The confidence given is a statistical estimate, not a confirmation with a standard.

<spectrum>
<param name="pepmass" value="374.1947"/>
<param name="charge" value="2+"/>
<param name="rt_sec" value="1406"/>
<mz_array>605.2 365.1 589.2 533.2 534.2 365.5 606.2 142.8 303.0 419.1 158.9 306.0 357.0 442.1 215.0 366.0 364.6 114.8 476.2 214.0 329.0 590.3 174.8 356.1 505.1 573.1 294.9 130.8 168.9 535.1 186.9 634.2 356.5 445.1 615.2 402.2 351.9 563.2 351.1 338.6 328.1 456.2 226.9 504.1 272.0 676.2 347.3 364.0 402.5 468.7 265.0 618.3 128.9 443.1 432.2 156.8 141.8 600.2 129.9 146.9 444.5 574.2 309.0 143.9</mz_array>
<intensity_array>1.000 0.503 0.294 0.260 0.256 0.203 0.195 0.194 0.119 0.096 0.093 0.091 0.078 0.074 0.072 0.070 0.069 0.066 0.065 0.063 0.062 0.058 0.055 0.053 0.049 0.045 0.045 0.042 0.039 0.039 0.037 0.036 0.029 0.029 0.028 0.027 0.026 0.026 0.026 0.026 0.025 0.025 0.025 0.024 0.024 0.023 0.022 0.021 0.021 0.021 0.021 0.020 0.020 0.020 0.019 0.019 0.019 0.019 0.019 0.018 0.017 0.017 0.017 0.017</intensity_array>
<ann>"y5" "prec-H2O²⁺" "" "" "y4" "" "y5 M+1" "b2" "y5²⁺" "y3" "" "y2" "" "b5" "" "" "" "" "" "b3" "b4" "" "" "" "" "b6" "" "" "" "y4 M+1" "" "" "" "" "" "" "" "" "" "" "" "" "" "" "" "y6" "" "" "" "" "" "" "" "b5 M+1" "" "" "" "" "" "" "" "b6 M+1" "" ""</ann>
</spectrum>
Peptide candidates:
#1 AAADIMR (confidence 98%)
Monoisotopic mass: 746.3745 Da
Matched intensity: 55%
Cleavages seen: 6 of 6
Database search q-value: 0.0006
Precursor neutral mass: 746.375 Da
Residues whose order the peaks leave open: none

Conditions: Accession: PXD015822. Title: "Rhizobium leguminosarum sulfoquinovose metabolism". Species sampled: Rhizobium cf. leguminosarum. Digestion protease: trypsin. Mass spectrometer LTQ Orbitrap Elite, fragmentation CID. Fragments were measured at unit resolution, so match them within 0.5 m/z.